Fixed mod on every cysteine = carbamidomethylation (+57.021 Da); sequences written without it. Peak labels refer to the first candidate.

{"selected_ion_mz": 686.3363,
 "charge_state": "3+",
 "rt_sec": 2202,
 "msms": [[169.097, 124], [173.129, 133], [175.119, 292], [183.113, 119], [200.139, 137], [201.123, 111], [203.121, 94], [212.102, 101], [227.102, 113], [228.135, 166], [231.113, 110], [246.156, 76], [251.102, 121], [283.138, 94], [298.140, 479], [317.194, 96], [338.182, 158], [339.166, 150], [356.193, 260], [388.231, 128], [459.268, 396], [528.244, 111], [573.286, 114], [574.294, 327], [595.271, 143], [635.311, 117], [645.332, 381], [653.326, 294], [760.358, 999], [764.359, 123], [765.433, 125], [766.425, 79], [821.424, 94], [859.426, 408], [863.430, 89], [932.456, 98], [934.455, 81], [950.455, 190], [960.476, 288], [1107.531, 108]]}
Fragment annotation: 175.119 (y1), 246.156 (y2), 317.194 (y3), 388.231 (y4), 459.268 (y5), 574.294 (y6), 645.332 (y7), 760.358 (y8), 859.426 (y9), 960.476 (y10), 228.135 (b2), 356.193 (b3), 653.326 (b6), 821.424 (b8), 950.455 (b9), 338.182 (b3-H2O), 339.166 (b3-NH3), 635.311 (b6-H2O), 932.456 (b9-H2O), 200.139 (a2), 169.097 (internal-AP), 173.129 (internal-TV-CO), 183.113 (internal-TV-H2O), 201.123 (internal-TV), 227.102 (internal-PE), 298.140 (internal-PEA), 595.271 (internal-PEAPAE)
Likeliest peptide: QVQPEAPAEFTVDADAAAAR (prob. 99%)
Chemical formula: C88H137N25O32
Calculated monoisotopic mass: 2055.9861 Da
Backbone bonds with an ion: 15 of 19
From protein: Peptidase, M20E (Gly-X carboxypeptidase) subfamily (MXAN_2289, Q1DA13)
Species: Myxococcus xanthus
Observed mass: 2055.987 Da
Order not shown by the fragments: Q1-V2, P4-A6, P7-A8

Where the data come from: The sample under study is from Myxococcus xanthus DK 1622. Experimental condition: strain: DK1622 derivative. The peptides come from proteins digested with trypsin. The mass spectrometer was Q Exactive.